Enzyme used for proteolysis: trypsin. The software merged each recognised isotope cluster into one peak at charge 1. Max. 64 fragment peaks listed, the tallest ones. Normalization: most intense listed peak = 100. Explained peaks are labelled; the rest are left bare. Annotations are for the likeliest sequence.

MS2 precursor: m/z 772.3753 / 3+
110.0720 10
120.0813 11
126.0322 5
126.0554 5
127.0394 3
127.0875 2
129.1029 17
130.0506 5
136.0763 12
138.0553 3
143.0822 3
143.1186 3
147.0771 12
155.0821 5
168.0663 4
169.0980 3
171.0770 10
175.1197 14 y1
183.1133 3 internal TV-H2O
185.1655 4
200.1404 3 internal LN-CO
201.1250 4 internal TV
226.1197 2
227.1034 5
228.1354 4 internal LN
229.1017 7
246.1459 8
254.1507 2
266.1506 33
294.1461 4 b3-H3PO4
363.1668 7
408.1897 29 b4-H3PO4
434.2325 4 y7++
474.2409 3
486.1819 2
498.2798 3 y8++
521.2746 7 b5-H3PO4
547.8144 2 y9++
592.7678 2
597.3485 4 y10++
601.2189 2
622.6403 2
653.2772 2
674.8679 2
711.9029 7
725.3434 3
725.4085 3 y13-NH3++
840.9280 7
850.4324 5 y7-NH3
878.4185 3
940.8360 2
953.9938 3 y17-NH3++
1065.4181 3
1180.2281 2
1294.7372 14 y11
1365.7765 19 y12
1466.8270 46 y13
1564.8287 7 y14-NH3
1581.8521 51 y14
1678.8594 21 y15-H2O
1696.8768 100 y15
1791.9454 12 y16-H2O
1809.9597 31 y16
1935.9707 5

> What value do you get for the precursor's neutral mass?
From (m/z − 1.00728) × 3 we get 2314.104 Da.

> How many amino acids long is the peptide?
It contains 20 residues.

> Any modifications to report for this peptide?
Yes, modified as follows: cyclisation to pyroglutamate on the N-terminus and phosphorylation on S2.

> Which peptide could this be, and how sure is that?
(pyro)-QS(ph)LNLDDTATVVKPNRNPNR - confident

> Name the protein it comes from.
Uncharacterized protein (A0A913XXM1), residues 1039 to 1058 (shared; other genes: 2).

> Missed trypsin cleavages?
No cut occurred after R16, so the count is 1.

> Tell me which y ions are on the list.
y1, y7, y8, y9, y10, y11, y12, y13, y14, y15 and y16.